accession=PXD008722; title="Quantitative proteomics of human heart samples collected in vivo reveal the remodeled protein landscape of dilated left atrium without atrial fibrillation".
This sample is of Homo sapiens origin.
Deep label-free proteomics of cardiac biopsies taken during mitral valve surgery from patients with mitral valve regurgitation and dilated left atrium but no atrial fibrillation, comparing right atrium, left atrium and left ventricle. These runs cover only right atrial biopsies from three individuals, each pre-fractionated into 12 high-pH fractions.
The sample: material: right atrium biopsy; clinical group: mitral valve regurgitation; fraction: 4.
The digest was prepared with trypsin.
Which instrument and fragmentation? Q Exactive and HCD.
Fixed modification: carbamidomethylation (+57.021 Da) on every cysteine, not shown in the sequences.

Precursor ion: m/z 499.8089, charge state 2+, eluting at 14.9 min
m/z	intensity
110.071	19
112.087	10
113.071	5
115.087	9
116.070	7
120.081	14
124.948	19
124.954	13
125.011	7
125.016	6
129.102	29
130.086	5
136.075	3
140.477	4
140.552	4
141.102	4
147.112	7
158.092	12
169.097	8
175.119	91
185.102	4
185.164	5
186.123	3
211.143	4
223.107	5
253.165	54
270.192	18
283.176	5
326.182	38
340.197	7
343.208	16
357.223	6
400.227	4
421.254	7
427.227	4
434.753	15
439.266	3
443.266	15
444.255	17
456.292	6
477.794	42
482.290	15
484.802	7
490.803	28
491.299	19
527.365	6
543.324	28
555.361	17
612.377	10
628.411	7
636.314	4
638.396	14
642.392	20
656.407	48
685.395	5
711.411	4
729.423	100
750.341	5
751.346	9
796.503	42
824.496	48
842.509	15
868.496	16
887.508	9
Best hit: LRSVVTPAR
Confidence: 0.99
Chemical formula: C43H79N15O12; Monoisotopic mass: 997.6033 Da; Precursor error: -0.0 ppm; Share of listed intensity explained: 70%; Bond coverage: 7 of 8; Species: Homo sapiens; Neutral mass: 997.603 Da
Peaks accounted for:
imm. R-NH3 112.087
PA-CO internal 141.102
y1-NH3 158.092
PA internal 169.097
y1 175.119
b2-NH3 253.165
b2 270.192
y3-NH3 326.182
b3-NH3 340.197
y3 343.208
b3 357.223
y4-NH3 427.227
y8-NH3^2 434.753
b4-NH3 439.266
y8^2 443.266
y4 444.255
b4 456.292
precursor-H2O^2 490.803
precursor-NH3^2 491.299
a5 527.365
y5 543.324
b5 555.361
a6 628.411
b6-H2O 638.396
y6 642.392
b6 656.407
y7-H2O 711.411
y7 729.423
a8 796.503
b8 824.496
y8-NH3 868.496